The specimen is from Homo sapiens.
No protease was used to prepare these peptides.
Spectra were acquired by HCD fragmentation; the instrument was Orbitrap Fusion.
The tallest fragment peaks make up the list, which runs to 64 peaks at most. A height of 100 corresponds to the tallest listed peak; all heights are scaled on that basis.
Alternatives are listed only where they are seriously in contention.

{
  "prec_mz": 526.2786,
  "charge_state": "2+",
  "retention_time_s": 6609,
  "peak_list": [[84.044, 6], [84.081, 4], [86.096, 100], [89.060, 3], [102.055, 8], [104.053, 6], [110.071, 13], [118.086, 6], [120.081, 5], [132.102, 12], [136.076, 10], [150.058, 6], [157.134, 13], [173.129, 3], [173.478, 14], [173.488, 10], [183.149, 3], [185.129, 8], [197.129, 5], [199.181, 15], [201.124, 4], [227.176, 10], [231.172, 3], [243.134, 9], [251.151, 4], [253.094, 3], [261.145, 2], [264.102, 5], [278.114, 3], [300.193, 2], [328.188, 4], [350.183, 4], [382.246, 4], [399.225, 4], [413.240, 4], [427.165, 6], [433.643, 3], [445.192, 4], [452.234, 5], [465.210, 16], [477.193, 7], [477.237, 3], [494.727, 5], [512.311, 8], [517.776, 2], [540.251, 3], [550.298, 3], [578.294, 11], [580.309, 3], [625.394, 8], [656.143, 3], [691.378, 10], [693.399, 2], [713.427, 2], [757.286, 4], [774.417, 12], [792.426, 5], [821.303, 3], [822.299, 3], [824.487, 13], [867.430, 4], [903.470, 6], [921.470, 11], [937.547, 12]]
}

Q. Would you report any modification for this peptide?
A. No reportable modification.

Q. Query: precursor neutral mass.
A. 1050.543 Da, which is the difference m/z − 1.00728 multiplied by 2.

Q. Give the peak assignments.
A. [(150.058, "y1 +M"), (264.102, "y2 +N"), (427.165, "y3 +Y"), (540.251, "y4 +I"), (867.430, "y7 +VDL"), (185.129, "b2 +AL"), (399.225, "b4 +VD"), (512.311, "b5 +L"), (625.394, "b6 +I"), (157.134, "a2"), (328.188, "int(LVD)"), (86.096, "immonium L/I"), (104.053, "immonium M"), (136.076, "immonium Y")]

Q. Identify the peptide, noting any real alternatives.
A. {"ALVDLIYNM": "99%"}

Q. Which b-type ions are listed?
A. b2, b4, b5 and b6.